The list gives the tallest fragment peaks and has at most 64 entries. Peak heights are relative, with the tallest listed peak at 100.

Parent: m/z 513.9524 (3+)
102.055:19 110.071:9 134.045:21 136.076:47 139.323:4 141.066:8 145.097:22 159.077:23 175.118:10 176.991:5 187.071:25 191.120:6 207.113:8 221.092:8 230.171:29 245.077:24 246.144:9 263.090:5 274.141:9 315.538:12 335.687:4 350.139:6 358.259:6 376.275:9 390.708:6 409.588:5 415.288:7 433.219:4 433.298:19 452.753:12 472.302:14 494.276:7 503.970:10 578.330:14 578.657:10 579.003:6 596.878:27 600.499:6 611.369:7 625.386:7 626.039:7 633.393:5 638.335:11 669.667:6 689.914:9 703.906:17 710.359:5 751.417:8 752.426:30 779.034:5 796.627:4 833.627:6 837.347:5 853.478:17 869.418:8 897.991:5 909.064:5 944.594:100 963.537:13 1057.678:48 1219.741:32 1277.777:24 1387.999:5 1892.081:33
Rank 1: K[TMT6plex]K[TMT6plex]NDIYGED - 0.85
Monoisotopic mass: 1538.8346 Da
Precursor mass error: +0.5 ppm
Share of listed intensity explained: 36%
Cleavages seen: 5 of 8
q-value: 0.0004
From protein: Rab GDP dissociation inhibitor beta (Gdi2, Q61598)
Protein positions: 437-445
Taxon: Mus musculus
Fragment ions:
mz,ion
944.594,b4
1057.678,b5
136.076,imm. Y
230.171,cleaved tag
245.077,y2-H2O
134.045,y1
102.055,imm. E
703.906,b8²⁺
415.288,b3²⁺
263.090,y2

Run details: The specimen is from Mus musculus. Recorded for this sample: material: brain myelin; mixed conditions: wild type and FA2H knockout at 6, 13 and 17 months. The proteins were cleaved with trypsin. Acquisition instrument: LTQ Orbitrap Velos. Fragments with a clear isotope pattern were recalculated as singly charged ions.